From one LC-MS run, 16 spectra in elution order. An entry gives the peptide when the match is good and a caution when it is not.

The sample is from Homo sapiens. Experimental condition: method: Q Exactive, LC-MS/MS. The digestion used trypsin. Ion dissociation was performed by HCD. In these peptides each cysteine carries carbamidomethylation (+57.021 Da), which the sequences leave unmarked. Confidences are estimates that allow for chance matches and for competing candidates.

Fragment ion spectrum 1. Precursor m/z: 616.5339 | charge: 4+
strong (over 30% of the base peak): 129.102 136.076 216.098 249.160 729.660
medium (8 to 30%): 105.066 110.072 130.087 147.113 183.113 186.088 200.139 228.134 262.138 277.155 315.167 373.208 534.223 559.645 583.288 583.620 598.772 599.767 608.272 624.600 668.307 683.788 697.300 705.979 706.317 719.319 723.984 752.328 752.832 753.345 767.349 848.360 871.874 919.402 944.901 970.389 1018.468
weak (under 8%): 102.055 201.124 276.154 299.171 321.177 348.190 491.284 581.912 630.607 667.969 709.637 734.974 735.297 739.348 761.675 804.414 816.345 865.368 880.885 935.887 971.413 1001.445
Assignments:
- y1, 147.113
- y2, 262.138
- y13^2+, 683.788
- y14^2+, 752.328
- y15^2+, 816.345
- y17^2+, 944.901
- y18^2+, 1001.445
- y18^3+, 667.969
- y19^3+, 705.979
- y20^3+, 729.660
- y21^3+, 767.349
- b2, 277.155
- b3, 348.190
- y1-H2O, 129.102
- y1-NH3, 130.087
- y16-NH3^2+, 871.874
- y17-H2O^2+, 935.887
- a2, 249.160
- internal-AN, 186.088
- internal-NI-CO, 200.139
- internal-NI, 228.134
- internal-LAN, 299.171
- imm E, 102.055
- imm H, 110.072
- imm Y, 136.076
- y19^3+ isotope, 706.317
- y14^2+ isotope, 752.832
Call: YLANIEQQHGNSGRNSESESN[Deamidated]K
Certainty: 80%

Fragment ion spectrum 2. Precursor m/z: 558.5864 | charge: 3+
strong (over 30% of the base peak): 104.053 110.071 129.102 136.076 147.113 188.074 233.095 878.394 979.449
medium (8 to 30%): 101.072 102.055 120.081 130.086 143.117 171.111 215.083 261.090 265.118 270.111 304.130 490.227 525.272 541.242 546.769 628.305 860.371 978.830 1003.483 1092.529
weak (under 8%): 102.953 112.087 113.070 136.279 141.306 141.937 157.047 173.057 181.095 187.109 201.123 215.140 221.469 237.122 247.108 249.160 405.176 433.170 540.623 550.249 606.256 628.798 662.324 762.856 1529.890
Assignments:
- y1, 147.113
- y4, 525.272
- y5, 662.324
- y7, 878.394
- y8, 979.449
- y8^2+, 490.227
- y9, 1092.529
- y9^2+, 546.769
- y10^2+, 628.305
- b2, 261.090
- y1-H2O, 129.102
- y1-NH3, 130.086
- y13-H2O^2+, 762.856
- a2, 233.095
- internal-IT, 215.140
- internal-TY-CO, 237.122
- internal-TY-H2O, 247.108
- internal-TY, 265.118
- imm Q, 101.072
- imm E, 102.055
- imm M, 104.053
- imm H, 110.071
- imm Y, 136.076
Call: MEGTYITSEHSYQK
Certainty: 99%

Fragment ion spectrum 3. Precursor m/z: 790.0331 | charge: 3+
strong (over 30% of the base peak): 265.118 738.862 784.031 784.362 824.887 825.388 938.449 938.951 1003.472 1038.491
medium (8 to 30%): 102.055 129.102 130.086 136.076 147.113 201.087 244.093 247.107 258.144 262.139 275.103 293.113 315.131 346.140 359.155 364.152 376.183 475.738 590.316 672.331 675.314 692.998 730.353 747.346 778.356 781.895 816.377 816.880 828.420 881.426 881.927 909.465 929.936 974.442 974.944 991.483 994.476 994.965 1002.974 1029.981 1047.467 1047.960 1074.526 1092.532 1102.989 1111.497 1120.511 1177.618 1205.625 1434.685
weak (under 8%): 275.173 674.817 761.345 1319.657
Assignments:
- y1, 147.113
- y2, 275.173
- y7^2+, 475.738
- y12^2+, 738.862
- y14^2+, 824.887
- y15^2+, 881.426
- y16^2+, 938.449
- y17^2+, 1002.974
- y18^2+, 1038.491
- b2, 293.113
- b3, 364.152
- b18^2+, 1047.467
- b19^2+, 1111.497
- y1-H2O, 129.102
- y1-NH3, 130.086
- y2-NH3, 258.144
- y12-NH3^2+, 730.353
- y14-NH3^2+, 816.377
- y16-NH3^2+, 929.936
- y18-NH3^2+, 1029.981
- b2-H2O, 275.103
- b3-H2O, 346.140
- b19-NH3^2+, 1102.989
- a1, 102.055
- a2, 265.118
- parent-H2O^3+, 784.031
- parent-NH3^3+, 784.362
- internal-AE, 201.087
- internal-EN, 244.093
- internal-AEN, 315.131
- imm Y, 136.076
- y14-NH3^2+ isotope, 816.880
- y14^2+ isotope, 825.388
- y15^2+ isotope, 881.927
- y16^2+ isotope, 938.951
- y17^2+ isotope, 1003.472
- b18^2+ isotope, 1047.960
Call: EYAENIGDGRSPEFRENEQK
Certainty: 90%
Likely also present: LRTEGDGVYTLNDK, 2+, precursor 790.90. Ions: y2 262.139, y3 376.183, y5 590.316, b6 672.331, b8 828.420, y8 909.465, b9 991.483, b10 1092.532, b12 1319.657, b13 1434.685

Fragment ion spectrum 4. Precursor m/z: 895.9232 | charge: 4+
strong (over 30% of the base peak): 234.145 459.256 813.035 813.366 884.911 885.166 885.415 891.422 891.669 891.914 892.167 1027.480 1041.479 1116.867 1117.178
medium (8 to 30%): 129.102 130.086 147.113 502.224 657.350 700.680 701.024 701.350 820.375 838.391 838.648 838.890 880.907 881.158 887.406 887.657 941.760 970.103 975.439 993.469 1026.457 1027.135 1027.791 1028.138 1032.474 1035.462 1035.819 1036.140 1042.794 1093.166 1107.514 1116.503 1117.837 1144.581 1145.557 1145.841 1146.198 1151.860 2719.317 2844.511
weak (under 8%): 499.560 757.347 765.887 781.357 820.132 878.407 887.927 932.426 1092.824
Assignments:
- y1, 147.113
- y2, 234.145
- y5, 459.256
- y7, 657.350
- y12, 1144.581
- y21^3+, 700.680
- y30^3+, 993.469
- y31^3+, 1027.135
- y33^4+, 838.391
- b4, 502.224
- b7, 757.347
- b19^2+, 1026.457
- b23^3+, 813.035
- b27^3+, 941.760
- b28^3+, 975.439
- b30^3+, 1041.479
- b32^3+, 1092.824
- b33^3+, 1116.503
- y1-H2O, 129.102
- y1-NH3, 130.086
- parent-H2O^4+, 891.422
- parent-NH3^4+, 891.669
- b23^3+ isotope, 813.366
- y33^4+ isotope, 838.648
- parent-NH3^4+ isotope, 891.914
- parent-NH3^4+ 2nd isotope, 892.167
- b32^3+ isotope, 1093.166
Call: TERDTPGHGSGWAETPRTDRGGDSIGETPTPGASK
Certainty: 90%

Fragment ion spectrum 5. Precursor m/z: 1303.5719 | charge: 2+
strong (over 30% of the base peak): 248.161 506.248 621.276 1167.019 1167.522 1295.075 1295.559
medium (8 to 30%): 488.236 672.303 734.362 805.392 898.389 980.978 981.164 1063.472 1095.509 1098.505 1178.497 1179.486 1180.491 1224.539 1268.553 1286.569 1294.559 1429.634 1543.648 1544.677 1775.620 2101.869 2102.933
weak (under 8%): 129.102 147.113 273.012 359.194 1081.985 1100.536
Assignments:
- y1, 147.113
- y2, 248.161
- y4, 506.248
- y5, 621.276
- y6, 734.362
- y7, 805.392
- y9, 1063.472
- y10, 1178.497
- y21^2+, 1167.019
- y22^2+, 1224.539
- b7, 672.303
- b9, 898.389
- b11, 1098.505
- b15, 1543.648
- y1-H2O, 129.102
- y3-H2O, 359.194
- y4-H2O, 488.236
- parent-H2O^2+, 1294.559
- parent-NH3^2+, 1295.075
- y21^2+ isotope, 1167.522
Call: ASN[Deamidated]GNARPETVTNDDEEALDEETK
Certainty: 95%

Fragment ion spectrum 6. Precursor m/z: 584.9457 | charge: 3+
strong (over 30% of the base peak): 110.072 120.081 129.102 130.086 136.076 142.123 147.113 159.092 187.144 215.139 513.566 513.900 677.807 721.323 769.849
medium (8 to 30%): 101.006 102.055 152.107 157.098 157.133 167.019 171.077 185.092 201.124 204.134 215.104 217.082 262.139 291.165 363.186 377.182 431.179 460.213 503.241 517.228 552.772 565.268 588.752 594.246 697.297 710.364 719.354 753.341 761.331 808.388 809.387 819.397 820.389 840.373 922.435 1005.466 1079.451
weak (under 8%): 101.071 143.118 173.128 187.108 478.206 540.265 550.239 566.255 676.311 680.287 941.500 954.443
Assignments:
- y1, 147.113
- y2, 262.139
- y3, 363.186
- y7, 819.397
- y8, 1005.466
- y8^2+, 503.241
- y11^2+, 677.807
- y12^2+, 721.323
- y13^2+, 769.849
- y13^3+, 513.566
- b2, 215.139
- y1-H2O, 129.102
- y1-NH3, 130.086
- y13-NH3^2+, 761.331
- b10-H2O^2+, 565.268
- a2, 187.144
- internal-PS-CO, 157.098
- internal-PS, 185.092
- internal-N[Deamidated]T, 217.082
- imm Q, 101.071
- imm E, 102.055
- imm Y, 136.076
- imm W, 159.092
- y13^3+ isotope, 513.900
Call: LTPSGYEWGRQN[Deamidated]TDK
Certainty: 65%
Also possible: LTPSGYEWGRQ[Deamidated]NTDK, probability 30%
The peaks do not settle the modification site.

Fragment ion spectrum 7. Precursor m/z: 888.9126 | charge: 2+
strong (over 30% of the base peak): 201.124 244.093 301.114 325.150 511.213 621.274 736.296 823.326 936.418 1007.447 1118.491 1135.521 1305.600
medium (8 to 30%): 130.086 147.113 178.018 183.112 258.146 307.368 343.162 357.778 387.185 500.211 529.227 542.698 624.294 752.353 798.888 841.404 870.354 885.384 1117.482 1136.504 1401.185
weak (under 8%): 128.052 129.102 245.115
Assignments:
- y1, 147.113
- y5, 621.274
- y6, 736.296
- y7, 823.326
- y8, 936.418
- y9, 1007.447
- y10, 1135.521
- y12, 1305.600
- b3, 343.162
- b5, 529.227
- b8, 841.404
- y1-H2O, 129.102
- y1-NH3, 130.086
- y2-H2O, 258.146
- y3-H2O, 387.185
- y10-H2O, 1117.482
- y10-NH3, 1118.491
- b3-H2O, 325.150
- b5-H2O, 511.213
- b6-H2O, 624.294
- b7-H2O, 752.353
- a2, 201.124
- internal-NE, 244.093
- internal-NEG, 301.114
Call: EVNEGIQALSN[Deamidated]SEEEK
Certainty: 99%

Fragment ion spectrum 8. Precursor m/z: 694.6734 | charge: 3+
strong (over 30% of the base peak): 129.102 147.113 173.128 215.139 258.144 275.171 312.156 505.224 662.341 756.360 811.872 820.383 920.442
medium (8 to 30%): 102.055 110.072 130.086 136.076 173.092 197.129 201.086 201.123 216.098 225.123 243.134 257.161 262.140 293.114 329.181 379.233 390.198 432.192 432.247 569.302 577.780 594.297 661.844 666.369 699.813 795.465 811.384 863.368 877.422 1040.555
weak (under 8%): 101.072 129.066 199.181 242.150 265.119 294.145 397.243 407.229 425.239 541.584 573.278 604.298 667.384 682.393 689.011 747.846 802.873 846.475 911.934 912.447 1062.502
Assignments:
- y1, 147.113
- y2, 275.171
- y3, 390.198
- y4, 505.224
- y5, 604.298
- y9^2+, 577.780
- y11^2+, 699.813
- y12^2+, 756.360
- y13^2+, 820.383
- y15^2+, 920.442
- b2, 243.134
- y1-H2O, 129.102
- y1-NH3, 130.086
- y2-H2O, 257.161
- y2-NH3, 258.144
- y12-NH3^2+, 747.846
- y13-H2O^2+, 811.384
- y13-NH3^2+, 811.872
- y15-NH3^2+, 911.934
- b2-H2O, 225.123
- b3-H2O, 312.156
- b4-H2O, 425.239
- a1, 102.055
- a2, 215.139
- internal-LS-CO, 173.128
- internal-LS, 201.123
- internal-IQ, 242.150
- internal-SIQ, 329.181
- imm Q, 101.072
- imm H, 110.072
Call: ELSIQIEDERQHVN[Deamidated]DQK
Certainty: 99%

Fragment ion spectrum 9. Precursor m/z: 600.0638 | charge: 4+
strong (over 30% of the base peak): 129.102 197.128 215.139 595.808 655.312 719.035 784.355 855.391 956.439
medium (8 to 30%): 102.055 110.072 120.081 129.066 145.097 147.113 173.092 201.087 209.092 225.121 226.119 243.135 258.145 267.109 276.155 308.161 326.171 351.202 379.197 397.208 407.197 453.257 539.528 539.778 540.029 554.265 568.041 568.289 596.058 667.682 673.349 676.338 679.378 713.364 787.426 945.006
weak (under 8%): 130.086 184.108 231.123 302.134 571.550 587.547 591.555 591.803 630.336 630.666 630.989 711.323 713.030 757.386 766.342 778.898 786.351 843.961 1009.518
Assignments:
- y1, 147.113
- y2, 276.155
- y10^2+, 679.378
- y10^3+, 453.257
- y12^2+, 787.426
- y13^2+, 843.961
- y15^2+, 945.006
- y15^3+, 630.336
- y16^2+, 1009.518
- y16^3+, 673.349
- y17^3+, 719.035
- y17^4+, 539.528
- y18^4+, 571.550
- b6, 711.323
- y1-H2O, 129.102
- y1-NH3, 130.086
- y2-H2O, 258.145
- y12-NH3^2+, 778.898
- b2-NH3, 226.119
- parent-NH3^4+, 595.808
- imm E, 102.055
- imm H, 110.072
- y17^4+ isotope, 539.778
- y17^4+ 2nd isotope, 540.029
- parent-NH3^4+ isotope, 596.058
- y15^3+ isotope, 630.666
Call: NKHEAMITDLEERLRREEK
Certainty: 90%

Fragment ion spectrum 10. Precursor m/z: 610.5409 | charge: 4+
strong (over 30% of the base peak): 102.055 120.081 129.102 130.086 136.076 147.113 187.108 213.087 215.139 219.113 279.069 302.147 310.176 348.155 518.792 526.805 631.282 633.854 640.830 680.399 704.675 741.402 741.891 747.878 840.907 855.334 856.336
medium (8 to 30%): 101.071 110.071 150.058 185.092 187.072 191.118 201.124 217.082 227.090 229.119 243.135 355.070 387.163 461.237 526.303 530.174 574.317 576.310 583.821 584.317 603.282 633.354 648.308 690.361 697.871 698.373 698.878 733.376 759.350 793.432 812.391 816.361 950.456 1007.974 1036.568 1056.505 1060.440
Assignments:
- y1, 147.113
- y2, 310.176
- y7, 793.432
- y9, 1036.568
- y9^2+, 518.792
- y10^2+, 576.310
- y11^2+, 640.830
- y12^2+, 690.361
- y13^2+, 747.878
- y14^2+, 812.391
- y15^2+, 840.907
- b3, 387.163
- b5, 631.282
- b6, 759.350
- b7, 816.361
- b9, 1060.440
- y1-H2O, 129.102
- y1-NH3, 130.086
- b19-H2O^2+, 1056.505
- imm Q, 101.071
- imm E, 102.055
- imm F, 120.081
- imm Y, 136.076
Call: DDRPFQGEDVEN[Deamidated]SRLAAEVYK
Certainty: 99%

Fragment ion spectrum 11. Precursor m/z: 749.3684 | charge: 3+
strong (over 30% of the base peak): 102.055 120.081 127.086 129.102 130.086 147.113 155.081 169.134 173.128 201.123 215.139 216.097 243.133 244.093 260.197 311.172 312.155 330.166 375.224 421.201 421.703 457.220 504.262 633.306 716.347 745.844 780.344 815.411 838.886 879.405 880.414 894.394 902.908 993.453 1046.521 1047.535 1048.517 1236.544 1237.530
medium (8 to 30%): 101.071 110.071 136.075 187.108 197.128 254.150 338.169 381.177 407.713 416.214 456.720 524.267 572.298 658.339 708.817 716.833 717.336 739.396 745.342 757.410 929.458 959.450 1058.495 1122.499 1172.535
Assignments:
- y1, 147.113
- y2, 260.197
- y3, 375.224
- y4, 504.262
- y5, 633.306
- y6, 780.344
- y7, 879.405
- y8, 993.453
- y9, 1122.499
- y10, 1236.544
- y12^2+, 716.833
- y13^2+, 745.342
- b2, 243.133
- b3, 330.166
- b6, 658.339
- b7, 757.410
- y1-H2O, 129.102
- y1-NH3, 130.086
- y6-CH4SO, 716.347
- y7-CH4SO, 815.411
- y8-CH4SO, 929.458
- y10-CH4SO, 1172.535
- y19-NH3^2+, 1058.495
- b3-H2O, 312.155
- b7-H2O, 739.396
- a2, 215.139
- internal-VGP, 254.150
- internal-PVN, 311.172
- internal-SLSQ, 416.214
- imm Q, 101.071
- imm E, 102.055
- y12^2+ isotope, 717.336
Call: LESLSQVGPVNENVM[Oxidation]EEDLK
Certainty: 99%

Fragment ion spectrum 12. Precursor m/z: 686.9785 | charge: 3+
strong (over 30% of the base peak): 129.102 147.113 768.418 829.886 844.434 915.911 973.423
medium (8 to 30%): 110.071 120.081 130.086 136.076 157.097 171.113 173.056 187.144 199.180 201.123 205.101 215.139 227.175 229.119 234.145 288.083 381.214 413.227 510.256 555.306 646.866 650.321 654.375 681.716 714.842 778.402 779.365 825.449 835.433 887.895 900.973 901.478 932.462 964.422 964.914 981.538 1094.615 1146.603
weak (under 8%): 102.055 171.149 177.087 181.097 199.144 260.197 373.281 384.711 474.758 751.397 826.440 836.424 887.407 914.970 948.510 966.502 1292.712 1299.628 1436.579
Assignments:
- y1, 147.113
- y2, 234.145
- y3, 381.214
- y4, 510.256
- y11, 1299.628
- y11^2+, 650.321
- y12^2+, 714.842
- y13^2+, 779.365
- y14^2+, 829.886
- y15^2+, 887.407
- y16^2+, 915.911
- y17^2+, 973.423
- b2, 229.119
- y1-H2O, 129.102
- y1-NH3, 130.086
- y17-H2O^2+, 964.422
- y17-NH3^2+, 964.914
- a2, 201.123
- internal-N[Deamidated]G, 173.056
- internal-N[Deamidated]GD, 288.083
- imm E, 102.055
- imm F, 120.081
Call: LN[Deamidated]GDTEEGFNRLSDEFSK
Certainty: 99%

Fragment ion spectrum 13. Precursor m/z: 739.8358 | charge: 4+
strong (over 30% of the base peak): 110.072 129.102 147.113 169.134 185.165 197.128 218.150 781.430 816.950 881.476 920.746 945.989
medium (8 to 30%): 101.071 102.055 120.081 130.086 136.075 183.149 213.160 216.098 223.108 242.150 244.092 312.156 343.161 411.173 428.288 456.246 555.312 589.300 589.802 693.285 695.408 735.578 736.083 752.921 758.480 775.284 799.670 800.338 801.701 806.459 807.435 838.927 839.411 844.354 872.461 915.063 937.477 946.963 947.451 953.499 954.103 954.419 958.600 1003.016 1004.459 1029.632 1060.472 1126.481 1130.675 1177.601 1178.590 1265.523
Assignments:
- y1, 147.113
- y2, 218.150
- y4, 428.288
- y8, 953.499
- y10, 1177.601
- y10^2+, 589.300
- y17^2+, 946.963
- y18^2+, 1004.459
- y24^3+, 920.746
- b2, 197.128
- b3, 312.156
- b6, 693.285
- b7^2+, 411.173
- y1-H2O, 129.102
- y1-NH3, 130.086
- b14-H2O^2+, 775.284
- a2, 169.134
- parent-NH3^4+, 735.578
- imm Q, 101.071
- imm E, 102.055
- imm H, 110.072
- imm F, 120.081
- imm Y, 136.075
- y10^2+ isotope, 589.802
Call: PVDEN[Deamidated]HQQDGDEDSLVSHFYTNPIAK
Certainty: 85%

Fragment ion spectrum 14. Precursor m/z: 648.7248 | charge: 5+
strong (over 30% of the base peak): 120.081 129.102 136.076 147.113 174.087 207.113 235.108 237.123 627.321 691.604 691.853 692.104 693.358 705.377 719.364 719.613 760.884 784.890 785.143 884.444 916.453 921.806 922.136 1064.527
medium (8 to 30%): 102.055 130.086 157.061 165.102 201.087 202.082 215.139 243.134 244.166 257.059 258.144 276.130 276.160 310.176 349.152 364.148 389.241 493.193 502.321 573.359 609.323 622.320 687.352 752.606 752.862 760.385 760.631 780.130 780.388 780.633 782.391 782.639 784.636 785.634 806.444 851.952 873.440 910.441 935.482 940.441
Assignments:
- y1, 147.113
- y2, 276.160
- y3, 389.241
- y4, 502.321
- y5, 573.359
- y17^3+, 627.321
- y25^3+, 921.806
- b2, 202.082
- b3, 349.152
- b6, 687.352
- y1-H2O, 129.102
- y1-NH3, 130.086
- y2-H2O, 258.144
- a2, 174.087
- imm E, 102.055
- imm F, 120.081
- imm Y, 136.076
- y25^3+ isotope, 922.136
Call: NSFQPISSLRDDERRESATADAGYAILEK
Certainty: 90%

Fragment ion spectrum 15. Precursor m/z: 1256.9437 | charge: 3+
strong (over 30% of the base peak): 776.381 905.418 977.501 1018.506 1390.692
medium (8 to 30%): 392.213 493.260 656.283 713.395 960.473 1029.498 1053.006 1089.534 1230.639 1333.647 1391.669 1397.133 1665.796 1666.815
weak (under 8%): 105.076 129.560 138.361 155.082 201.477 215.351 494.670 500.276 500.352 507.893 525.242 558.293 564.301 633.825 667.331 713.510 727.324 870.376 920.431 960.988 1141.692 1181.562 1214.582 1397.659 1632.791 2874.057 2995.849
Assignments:
- y4, 392.213
- y5, 493.260
- y6, 564.301
- y8, 776.381
- y9, 905.418
- y10, 1018.506
- y11, 1089.534
- y13, 1333.647
- y13^2+, 667.331
- y14, 1390.692
- y17, 1665.796
- b6, 713.395
- b8, 977.501
- b11, 1230.639
- b15, 1632.791
- b8-NH3, 960.473
- b23-NH3^2+, 1181.562
- internal-PG, 155.082
- internal-PFALE, 558.293
Call: QRTVLDTYPGVSEADAGETLSSTGPFALEPDATGTSK
Certainty: 90%

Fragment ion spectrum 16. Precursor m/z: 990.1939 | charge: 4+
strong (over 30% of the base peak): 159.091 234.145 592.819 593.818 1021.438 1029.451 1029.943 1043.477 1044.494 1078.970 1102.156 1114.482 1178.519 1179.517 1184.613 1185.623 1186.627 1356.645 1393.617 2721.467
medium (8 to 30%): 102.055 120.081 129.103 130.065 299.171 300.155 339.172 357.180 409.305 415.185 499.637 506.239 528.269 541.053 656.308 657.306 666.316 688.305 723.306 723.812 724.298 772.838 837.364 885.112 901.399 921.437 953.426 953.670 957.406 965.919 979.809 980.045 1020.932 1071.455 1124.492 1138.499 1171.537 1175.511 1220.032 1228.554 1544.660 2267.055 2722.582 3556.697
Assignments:
- y2, 234.145
- y12^2+, 723.306
- y13, 1544.660
- y13^2+, 772.838
- y14^2+, 837.364
- y15^2+, 901.399
- y17^2+, 1029.451
- y18^2+, 1078.970
- y19^2+, 1114.482
- y20^2+, 1178.519
- b3, 300.155
- b4, 415.185
- b5, 528.269
- b6, 657.306
- b10, 1043.477
- y1-H2O, 129.103
- y17-NH3^2+, 1020.932
- b21-H2O, 2267.055
- internal-VQA, 299.171
- imm E, 102.055
- y12^2+ isotope, 723.812
Call: VAEDLESEGLMAEEVQAVQQQEVYGMM[Oxidation]PRDETDSK
Certainty: 45%
Also possible: VAEDLESEGLMAEEVQAVQQQEVYGM[Oxidation]MPRDETDSK, probability 45%
The peaks do not settle the modification site.